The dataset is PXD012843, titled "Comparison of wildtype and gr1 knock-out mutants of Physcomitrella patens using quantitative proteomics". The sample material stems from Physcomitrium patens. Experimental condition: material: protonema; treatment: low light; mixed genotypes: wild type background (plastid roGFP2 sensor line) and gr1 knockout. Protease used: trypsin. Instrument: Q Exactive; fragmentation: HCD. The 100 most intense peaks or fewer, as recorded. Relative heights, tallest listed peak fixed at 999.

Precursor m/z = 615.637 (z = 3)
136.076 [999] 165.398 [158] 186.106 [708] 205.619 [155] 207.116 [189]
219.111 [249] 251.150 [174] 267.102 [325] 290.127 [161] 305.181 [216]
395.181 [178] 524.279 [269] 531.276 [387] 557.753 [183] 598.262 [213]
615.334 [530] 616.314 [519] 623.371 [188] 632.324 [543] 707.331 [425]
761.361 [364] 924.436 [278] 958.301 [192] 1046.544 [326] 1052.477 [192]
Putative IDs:
  KTDAGYALTYETPEGTK: 90%
Explained intensity: 40%; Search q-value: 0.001; Source protein: Protoporphyrinogen oxidase (LOC112286442, A0A2K1LAX3); Protein positions: 339-355; Organism: Physcomitrium patens
Assigned peaks: imm Y (136.08), y6 (632.32), b7 (707.33), y5 (531.28), y7 (761.36), y8 (924.44), y3 (305.18)